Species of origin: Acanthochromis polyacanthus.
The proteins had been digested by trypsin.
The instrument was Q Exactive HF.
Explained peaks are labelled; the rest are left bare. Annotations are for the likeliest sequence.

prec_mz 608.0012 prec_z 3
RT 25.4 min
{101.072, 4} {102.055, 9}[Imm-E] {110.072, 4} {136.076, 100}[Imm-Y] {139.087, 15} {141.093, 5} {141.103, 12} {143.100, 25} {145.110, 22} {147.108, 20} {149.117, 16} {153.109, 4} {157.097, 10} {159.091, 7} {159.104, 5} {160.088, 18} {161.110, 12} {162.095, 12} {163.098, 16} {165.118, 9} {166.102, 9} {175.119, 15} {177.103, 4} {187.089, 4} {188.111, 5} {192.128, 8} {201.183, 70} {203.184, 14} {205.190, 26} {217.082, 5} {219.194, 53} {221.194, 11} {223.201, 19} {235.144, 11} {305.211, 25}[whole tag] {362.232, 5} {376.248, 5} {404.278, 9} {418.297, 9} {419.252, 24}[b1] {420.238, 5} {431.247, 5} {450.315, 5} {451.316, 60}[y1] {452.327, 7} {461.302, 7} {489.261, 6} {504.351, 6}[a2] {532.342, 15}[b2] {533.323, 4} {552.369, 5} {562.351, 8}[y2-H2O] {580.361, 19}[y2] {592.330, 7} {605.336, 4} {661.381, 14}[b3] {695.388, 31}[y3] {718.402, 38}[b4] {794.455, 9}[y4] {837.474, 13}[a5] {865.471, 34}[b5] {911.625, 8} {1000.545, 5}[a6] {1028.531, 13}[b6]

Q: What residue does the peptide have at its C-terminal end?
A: That is lysine (K).

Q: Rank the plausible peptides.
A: [iTRAQ8plex]-NLEGFYVDEK[iTRAQ8plex]
ID confidence: 99%

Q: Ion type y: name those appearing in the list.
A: y1, y2, y3 and y4.

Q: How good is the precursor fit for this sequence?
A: Calculated m/z: 607.9996; error: +2.6 ppm.